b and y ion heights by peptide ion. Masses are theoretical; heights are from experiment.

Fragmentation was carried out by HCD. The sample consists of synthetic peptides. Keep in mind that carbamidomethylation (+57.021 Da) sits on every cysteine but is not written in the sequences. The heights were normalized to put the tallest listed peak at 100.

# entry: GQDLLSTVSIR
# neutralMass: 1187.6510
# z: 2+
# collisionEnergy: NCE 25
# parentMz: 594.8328
mz, Relative intensity, ion
175.119, 4, y(1)
186.087, 27, b(2)
288.203, 2, y(2)
301.114, 43, b(3)
375.235, 16, y(3)
414.198, 21, b(4)
474.303, 10, y(4)
527.282, 16, b(5)
575.351, 19, y(5)
614.314, 3, b(6)
662.383, 100, y(6)
715.362, 1, b(7)
775.467, 70, y(7)
814.430, 1, b(8)
888.551, 18, y(8)
1003.578, 46, y(9)

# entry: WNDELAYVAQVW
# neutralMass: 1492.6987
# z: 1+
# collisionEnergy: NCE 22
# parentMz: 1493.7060
mz, Relative intensity, ion
602.330, 2, y(5)
658.283, 3, b(5)
729.320, 6, b(6)
765.393, 8, y(6)
836.430, 4, y(7)
892.384, 15, b(7)
949.514, 2, y(8)
991.452, 38, b(8)
1062.489, 20, b(9)
1190.548, 40, b(10)
1289.616, 100, b(11)

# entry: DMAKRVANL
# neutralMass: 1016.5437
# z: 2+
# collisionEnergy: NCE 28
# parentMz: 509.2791
mz, Relative intensity, ion
132.102, 11, y(1)
246.145, 21, y(2)
247.075, 49, b(2)
318.112, 11, b(3)
350.727, 7, y(6)^2+
386.245, 42, y(7)^2+
386.710, 10, b(7)^2+
443.732, 35, b(8)^2+
451.766, 100, y(8)^2+
572.352, 34, y(5)
602.308, 9, b(5)
700.446, 48, y(6)
771.484, 98, y(7)
772.413, 29, b(7)
886.456, 9, b(8)

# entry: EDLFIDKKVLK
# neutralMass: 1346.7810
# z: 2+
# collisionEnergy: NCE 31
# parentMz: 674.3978
mz, Relative intensity, ion
147.113, 49, y(1)
245.077, 100, b(2)
260.197, 40, y(2)
358.161, 80, b(3)
359.265, 14, y(3)
422.287, 7, y(7)^2+
487.360, 16, y(4)
495.821, 34, y(8)^2+
505.229, 26, b(4)
544.803, 3, b(9)^2+
552.363, 68, y(9)^2+
601.345, 10, b(10)^2+
609.876, 21, y(10)^2+
615.455, 35, y(5)
618.313, 5, b(5)
730.482, 57, y(6)
733.340, 4, b(6)
843.566, 71, y(7)
861.435, 2, b(7)
989.530, 10, b(8)
990.635, 42, y(8)
1088.599, 15, b(9)
1103.719, 6, y(9)
1201.683, 13, b(10)

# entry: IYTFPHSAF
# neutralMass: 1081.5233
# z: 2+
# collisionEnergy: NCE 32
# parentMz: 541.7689
mz, Relative intensity, ion
166.086, 16, y(1)
237.123, 6, y(2)
277.155, 25, b(2)
378.202, 5, b(3)
461.214, 19, y(4)
558.267, 100, y(5)
705.336, 15, y(6)
806.383, 35, y(7)
969.446, 16, y(8)

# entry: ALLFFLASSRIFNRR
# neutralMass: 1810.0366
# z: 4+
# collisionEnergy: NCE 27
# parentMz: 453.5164
mz, Relative intensity, ion
175.119, 5, y(1)
185.128, 21, b(2)
298.213, 5, b(3)
369.544, 2, y(9)^3+
505.284, 72, y(12)^3+
518.294, 7, y(8)^2+
542.979, 100, y(13)^3+
553.821, 23, b(10)^2+
580.674, 4, y(14)^3+
610.355, 25, y(10)^2+
683.889, 32, y(11)^2+
757.423, 8, y(12)^2+

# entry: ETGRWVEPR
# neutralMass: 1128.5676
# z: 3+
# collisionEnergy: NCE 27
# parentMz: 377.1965
mz, Relative intensity, ion
136.589, 3, y(2)^2+
175.119, 16, y(1)
272.172, 100, y(2)
365.188, 1, b(6)^2+
401.214, 31, y(3)
421.735, 2, y(6)^2+
450.246, 25, y(7)^2+
500.283, 13, y(4)
500.770, 10, y(8)^2+
686.362, 5, y(5)
729.368, 3, b(6)

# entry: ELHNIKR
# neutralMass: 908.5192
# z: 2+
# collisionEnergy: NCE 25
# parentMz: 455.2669
mz, Relative intensity, ion
175.119, 22, y(1)
243.134, 4, b(2)
303.214, 8, y(2)
334.204, 100, y(5)^2+
380.193, 13, b(3)
390.746, 25, y(6)^2+
416.298, 9, y(3)
494.236, 1, b(4)
530.341, 39, y(4)
607.320, 7, b(5)
667.400, 26, y(5)

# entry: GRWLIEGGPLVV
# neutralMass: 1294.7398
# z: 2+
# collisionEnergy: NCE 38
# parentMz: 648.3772
mz, Relative intensity, ion
118.086, 5, y(1)
214.130, 5, b(2)
217.155, 15, y(2)
400.209, 3, b(3)
435.235, 4, b(8)^2+
483.761, 4, b(9)^2+
513.293, 10, b(4)
626.377, 13, b(5)
755.420, 15, b(6)
812.441, 7, b(7)
869.463, 100, b(8)
966.516, 10, b(9)
1079.600, 46, b(10)
1178.668, 2, b(11)

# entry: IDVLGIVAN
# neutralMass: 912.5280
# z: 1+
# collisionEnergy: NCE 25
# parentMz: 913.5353
mz, Relative intensity, ion
133.061, 2, y(1)
204.098, 6, y(2)
303.166, 7, y(3)
328.187, 20, b(3)
416.250, 6, y(4)
441.271, 11, b(4)
473.272, 13, y(5)
498.292, 98, b(5)
586.356, 11, y(6)
611.376, 100, b(6)
685.424, 3, y(7)
710.445, 63, b(7)
781.482, 32, b(8)